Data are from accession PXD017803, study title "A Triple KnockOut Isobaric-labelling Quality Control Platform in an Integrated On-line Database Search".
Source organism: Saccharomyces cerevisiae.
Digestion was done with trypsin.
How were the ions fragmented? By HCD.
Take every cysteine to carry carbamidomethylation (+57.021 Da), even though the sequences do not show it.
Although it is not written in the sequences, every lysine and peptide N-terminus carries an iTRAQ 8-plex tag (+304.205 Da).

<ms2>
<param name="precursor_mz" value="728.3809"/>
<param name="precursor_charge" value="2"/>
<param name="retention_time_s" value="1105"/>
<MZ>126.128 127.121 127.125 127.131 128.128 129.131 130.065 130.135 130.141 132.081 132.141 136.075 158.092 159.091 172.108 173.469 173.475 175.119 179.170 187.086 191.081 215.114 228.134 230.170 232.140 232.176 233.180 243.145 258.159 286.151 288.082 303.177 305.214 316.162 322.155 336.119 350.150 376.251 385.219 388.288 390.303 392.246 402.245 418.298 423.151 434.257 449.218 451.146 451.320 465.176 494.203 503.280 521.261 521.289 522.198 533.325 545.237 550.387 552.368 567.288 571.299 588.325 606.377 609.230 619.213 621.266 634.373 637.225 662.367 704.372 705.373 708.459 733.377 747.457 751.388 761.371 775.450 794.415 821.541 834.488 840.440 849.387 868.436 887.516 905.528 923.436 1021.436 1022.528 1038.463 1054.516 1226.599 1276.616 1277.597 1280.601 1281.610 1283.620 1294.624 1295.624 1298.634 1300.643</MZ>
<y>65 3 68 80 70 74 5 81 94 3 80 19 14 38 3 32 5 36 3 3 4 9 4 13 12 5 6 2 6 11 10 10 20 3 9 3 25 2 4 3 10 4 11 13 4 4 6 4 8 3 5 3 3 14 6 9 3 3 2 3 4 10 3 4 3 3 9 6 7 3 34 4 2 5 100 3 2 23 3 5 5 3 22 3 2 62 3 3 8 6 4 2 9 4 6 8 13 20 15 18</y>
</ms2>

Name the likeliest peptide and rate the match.
IDGDYWVAGR
Reliability: 0.99

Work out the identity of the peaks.
175.119  y1
232.140  y2
303.177  y3
402.245  y4
588.325  y5
751.388  y6
923.436  y8
1038.463  y9
418.298  b1
533.325  b2
705.373  b4
868.436  b5
1054.516  b6
158.092  y1-NH3
215.114  y2-NH3
286.151  y3-NH3
385.219  y4-NH3
571.299  y5-NH3
849.387  y7-NH3
1021.436  y9-NH3
390.303  a1
840.440  a5
228.134  internal VAG
288.082  internal DGD
336.119  internal GDY
449.218  internal YWV
451.146  internal DGDY
465.176  internal DYW
522.198  internal GDYW
136.075  Y immonium
159.091  W immonium
305.214  whole tag

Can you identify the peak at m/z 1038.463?
The signal at m/z 1038.463 corresponds to y9, namely the last 9 residues (DGDYWVAGR), charge 1+.